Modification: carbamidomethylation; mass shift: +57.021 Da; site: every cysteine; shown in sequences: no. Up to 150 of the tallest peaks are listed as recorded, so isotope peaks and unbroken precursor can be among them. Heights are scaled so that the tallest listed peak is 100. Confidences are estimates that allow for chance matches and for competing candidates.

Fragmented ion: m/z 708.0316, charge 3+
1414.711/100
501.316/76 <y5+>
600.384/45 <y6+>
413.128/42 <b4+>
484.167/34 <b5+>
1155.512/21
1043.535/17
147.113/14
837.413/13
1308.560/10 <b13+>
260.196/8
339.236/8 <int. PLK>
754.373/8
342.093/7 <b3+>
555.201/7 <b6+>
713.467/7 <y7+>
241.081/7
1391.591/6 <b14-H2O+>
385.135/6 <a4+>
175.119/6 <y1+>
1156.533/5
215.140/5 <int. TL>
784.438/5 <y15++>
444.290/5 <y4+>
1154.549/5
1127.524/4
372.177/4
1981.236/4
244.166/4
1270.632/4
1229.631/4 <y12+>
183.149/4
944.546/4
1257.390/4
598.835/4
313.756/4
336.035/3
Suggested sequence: (-17.03)-QDDAAAPLKNDADTLVGVVAR
Reliability: 99%
Mods: cyclisation to pyroglutamate on the N-terminus | Molecular formula: C90H148N26O33 | Precursor mass error: +1.3 ppm | Matched intensity: 53% | Measured neutral mass: 2121.073 Da | Residues the ladder does not order: Q1-D3, P7-K9, N10-D13, V18-A20

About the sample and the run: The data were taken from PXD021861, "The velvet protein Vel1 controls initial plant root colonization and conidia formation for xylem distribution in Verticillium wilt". The sample under study is from Verticillium dahliae JR2. Mycelium grown 72 h in potato dextrose medium; lysate GFP-Trap pull-down, glycine elution, chloroform-methanol precipitation, RapiGest, trypsin digestion, StageTip cleanup; nanoLC on PepMap C18 50 cm column, Q Exactive HF, HCD, label-free quantification. Conditions of this sample: strain: JR2; material: mycelium; medium: potato dextrose medium; time: 72 h growth; extract: GFP-Trap affinity pull-down. Enzymatic digestion was performed using trypsin. What were the spectra measured on? Q Exactive HF. Processing: isotope clusters collapsed and converted to charge 1; other peaks left as measured.